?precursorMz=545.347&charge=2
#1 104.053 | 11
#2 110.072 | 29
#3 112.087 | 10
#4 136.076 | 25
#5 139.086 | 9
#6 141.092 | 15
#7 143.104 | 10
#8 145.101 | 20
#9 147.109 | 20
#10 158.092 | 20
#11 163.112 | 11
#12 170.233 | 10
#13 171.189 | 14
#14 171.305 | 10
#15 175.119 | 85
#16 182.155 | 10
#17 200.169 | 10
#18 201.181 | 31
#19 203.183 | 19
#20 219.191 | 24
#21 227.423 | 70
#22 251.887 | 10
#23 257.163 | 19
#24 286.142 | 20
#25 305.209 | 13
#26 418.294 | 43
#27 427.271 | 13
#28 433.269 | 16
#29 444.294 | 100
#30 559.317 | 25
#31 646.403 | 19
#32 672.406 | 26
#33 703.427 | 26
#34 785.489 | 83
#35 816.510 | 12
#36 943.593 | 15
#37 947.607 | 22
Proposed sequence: [iTRAQ8plex]-LLDGLVR (confidence 0.99)
Mods: an iTRAQ 8-plex tag on the N-terminus
Cleavages seen: 6 of 6
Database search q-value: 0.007
Order taken from the database: none
Annotation:
ion	m/z
y1	175.119
y4	444.294
y5	559.317
y6	672.406
b1	418.294
b3	646.403
b4	703.427
b5	816.510
y1-NH3	158.092
y2-NH3	257.163
y4-NH3	427.271
imm(R-NH3)	112.087
intact tag	305.209

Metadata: Organism(s): Capra hircus. The enzyme used for digestion was trypsin. Spectra were acquired on Q Exactive HF.